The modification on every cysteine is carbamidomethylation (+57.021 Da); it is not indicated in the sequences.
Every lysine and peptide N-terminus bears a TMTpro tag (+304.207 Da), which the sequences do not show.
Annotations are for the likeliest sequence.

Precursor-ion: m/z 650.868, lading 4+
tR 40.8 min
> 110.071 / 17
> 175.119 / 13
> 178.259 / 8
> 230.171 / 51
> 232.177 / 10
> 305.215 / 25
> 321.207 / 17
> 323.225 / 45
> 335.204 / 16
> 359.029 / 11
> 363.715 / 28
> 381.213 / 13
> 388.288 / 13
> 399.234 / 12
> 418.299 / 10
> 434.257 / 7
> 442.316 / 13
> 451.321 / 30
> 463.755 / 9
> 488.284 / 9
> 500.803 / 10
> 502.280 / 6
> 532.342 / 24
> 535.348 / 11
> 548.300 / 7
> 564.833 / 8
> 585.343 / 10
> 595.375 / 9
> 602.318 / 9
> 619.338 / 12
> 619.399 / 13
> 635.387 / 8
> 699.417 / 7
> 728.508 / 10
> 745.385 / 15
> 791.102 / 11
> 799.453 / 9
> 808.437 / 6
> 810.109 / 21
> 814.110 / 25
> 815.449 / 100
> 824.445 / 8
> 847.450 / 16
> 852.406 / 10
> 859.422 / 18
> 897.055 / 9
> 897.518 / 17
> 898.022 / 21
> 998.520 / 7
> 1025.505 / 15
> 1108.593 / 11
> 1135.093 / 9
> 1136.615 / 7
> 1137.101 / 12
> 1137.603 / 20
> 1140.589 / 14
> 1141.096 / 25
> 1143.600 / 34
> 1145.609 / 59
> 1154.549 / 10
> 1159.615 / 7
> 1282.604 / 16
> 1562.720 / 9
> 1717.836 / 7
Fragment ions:
451.321 → y1 +K
442.316 → y2++ +K
535.348 → y4++ +AD
635.387 → y6++ +AE
699.417 → y7++ +Q
799.453 → y9++ +AE
585.343 → y10+++ +R
434.257 → b1 +E
548.300 → b2 +N
619.338 → b3 +A
847.450 → b5 +ID
502.280 → b6++ +R
602.318 → b8++ +AE
1717.836 → b13
859.422 → b13++
305.215 → tag ion
Possible sequences:
1. ENAIDRAEQAEADKK [tentative]
2. ENALDRAEQAEADKK [tentative]
I/L variants: identical fragment masses.

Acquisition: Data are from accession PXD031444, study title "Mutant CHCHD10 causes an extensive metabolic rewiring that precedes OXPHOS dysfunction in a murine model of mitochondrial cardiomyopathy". Species sampled: Mus musculus. Experimental condition: material: heart. The proteins had been digested by trypsin. The instrument in this experiment was Orbitrap Fusion Lumos; ions were fragmented by HCD.